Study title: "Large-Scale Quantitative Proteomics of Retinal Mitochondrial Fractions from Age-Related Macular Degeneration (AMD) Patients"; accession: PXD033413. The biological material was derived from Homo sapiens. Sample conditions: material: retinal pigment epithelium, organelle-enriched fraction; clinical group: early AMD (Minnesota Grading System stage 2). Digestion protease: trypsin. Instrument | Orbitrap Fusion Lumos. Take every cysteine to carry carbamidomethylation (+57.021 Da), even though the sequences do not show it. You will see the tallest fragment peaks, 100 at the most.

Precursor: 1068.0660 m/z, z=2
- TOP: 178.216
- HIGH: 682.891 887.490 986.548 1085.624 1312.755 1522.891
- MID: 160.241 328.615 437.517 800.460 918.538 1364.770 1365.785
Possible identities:
1. SYSTSSPINIVVSSAGLSPIR | probable, 90%
Elemental formula: C93H155N25O32; Precursor error: -4.5 ppm; Bond coverage: 6 of 20; Observed mass: 2134.117 Da; Residues whose order the peaks leave open: S1-S6, P7-I8, N9-I10, S14-R21
What each peak is: 800.460: y8; 887.490: y9; 986.548: y10; 1085.624: y11; 1312.755: y13; 1522.891: y15